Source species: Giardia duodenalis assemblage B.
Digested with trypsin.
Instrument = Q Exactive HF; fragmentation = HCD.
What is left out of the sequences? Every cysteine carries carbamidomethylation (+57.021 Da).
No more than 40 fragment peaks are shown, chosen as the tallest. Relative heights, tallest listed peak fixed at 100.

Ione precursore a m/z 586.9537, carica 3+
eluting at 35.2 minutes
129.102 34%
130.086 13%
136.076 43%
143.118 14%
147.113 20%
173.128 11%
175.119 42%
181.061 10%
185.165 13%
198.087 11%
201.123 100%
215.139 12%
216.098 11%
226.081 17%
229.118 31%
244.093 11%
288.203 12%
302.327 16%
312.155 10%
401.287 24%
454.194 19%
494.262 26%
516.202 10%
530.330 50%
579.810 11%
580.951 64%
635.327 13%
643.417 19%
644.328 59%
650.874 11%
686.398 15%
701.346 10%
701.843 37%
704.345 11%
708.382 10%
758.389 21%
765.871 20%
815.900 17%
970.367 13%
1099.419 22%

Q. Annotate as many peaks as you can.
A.
- y1+ +R, 175.119
- y2+ +L, 288.203
- y3+ +L, 401.287
- y4+ +E, 530.330
- y5+ +I, 643.417
- y9++, 579.810
- y10++ +E, 644.328
- y11++ +D, 701.843
- y12++ +I, 758.389
- y13++ +D, 815.900
- b2+ +QD, 244.093
- y10-H2O++, 635.327
- b2-H2O+, 226.081
- b4-H2O+, 454.194
- b8-NH3+, 970.367
- b9-NH3+, 1099.419
- a2+, 216.098
- p-H2O+++, 580.951
- internal-DI-CO, 201.123
- internal-DI, 229.118
- internal-DERD, 516.202

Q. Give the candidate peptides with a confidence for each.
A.
1. QDIDERDDEIELLR (99%)

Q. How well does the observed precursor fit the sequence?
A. The deviation from the calculated m/z of 586.9550 is -2.2 ppm.

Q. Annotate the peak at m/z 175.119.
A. m/z 175.119 = y1+; the last residue (R), charge 1+.

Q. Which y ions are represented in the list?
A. y1, y2, y3, y4, y5, y9, y10, y11, y12 and y13.

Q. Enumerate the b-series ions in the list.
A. b2.